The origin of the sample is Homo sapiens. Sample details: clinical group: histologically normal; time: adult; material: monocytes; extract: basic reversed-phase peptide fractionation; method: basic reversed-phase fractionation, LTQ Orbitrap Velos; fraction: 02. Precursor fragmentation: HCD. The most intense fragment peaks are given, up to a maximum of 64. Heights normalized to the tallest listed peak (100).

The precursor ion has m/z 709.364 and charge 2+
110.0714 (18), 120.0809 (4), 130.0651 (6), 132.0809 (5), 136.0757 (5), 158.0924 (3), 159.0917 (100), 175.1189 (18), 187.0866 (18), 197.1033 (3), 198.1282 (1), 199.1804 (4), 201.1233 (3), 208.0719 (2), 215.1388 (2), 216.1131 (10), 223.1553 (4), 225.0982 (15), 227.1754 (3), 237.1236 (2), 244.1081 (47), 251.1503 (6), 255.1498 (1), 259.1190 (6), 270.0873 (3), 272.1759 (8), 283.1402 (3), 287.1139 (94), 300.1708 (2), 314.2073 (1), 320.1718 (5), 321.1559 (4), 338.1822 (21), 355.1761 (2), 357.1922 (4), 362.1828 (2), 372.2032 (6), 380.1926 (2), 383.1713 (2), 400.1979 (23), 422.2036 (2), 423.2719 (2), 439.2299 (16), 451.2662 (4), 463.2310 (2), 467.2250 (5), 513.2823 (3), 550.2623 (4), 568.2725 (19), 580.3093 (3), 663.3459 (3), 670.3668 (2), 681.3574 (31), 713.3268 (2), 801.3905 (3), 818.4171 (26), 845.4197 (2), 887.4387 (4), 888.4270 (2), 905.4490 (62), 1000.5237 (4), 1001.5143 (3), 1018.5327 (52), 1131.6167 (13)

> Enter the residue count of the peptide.
Its length is 11 residues.

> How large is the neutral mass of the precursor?
That works out to 1416.713 Da: (m/z − 1.00728) × 2.

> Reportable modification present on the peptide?
Yes, carbamylation on the N-terminus.

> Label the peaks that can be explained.
immonium H 110.0714 | immonium Y 136.0757 | y_1-NH3 158.0924 | immonium W 159.0917 | y_1 175.1189 | int SH-CO 197.1033 | int IL-CO 199.1804 | int LS 201.1233 | int HL-CO 223.1553 | int SH 225.0982 | int IL 227.1754 | int HL 251.1503 | a_2 259.1190 | int WI-CO 272.1759 | b_2 287.1139 | int WI 300.1708 | int ILS 314.2073 | y_2-H2O 320.1718 | y_2-NH3 321.1559 | y_2 338.1822 | int HLE-H2O 362.1828 | a_3 372.2032 | int HLE 380.1926 | b_3 400.1979 | y_3-NH3 422.2036 | y_3 439.2299 | int ILSH 451.2662 | int SHLE 467.2250 | b_4 513.2823 | y_4-H2O 550.2623 | y_4 568.2725 | y_5-H2O 663.3459 | y_5 681.3574 | y_6-NH3 801.3905 | y_6 818.4171 | y_7-H2O 887.4387 | y_7-NH3 888.4270 | y_7 905.4490 | y_8-H2O 1000.5237 | y_8-NH3 1001.5143 | y_8 1018.5327 | y_9 1131.6167

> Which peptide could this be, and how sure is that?
(+43.01)-GWILSHLETYR
Est. probability: 0.99

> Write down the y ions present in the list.
y1, y2, y3, y4, y5, y6, y7, y8 and y9.

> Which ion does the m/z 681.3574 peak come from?
m/z 681.3574: y_5, the last 5 residues (LETYR), charge 1+.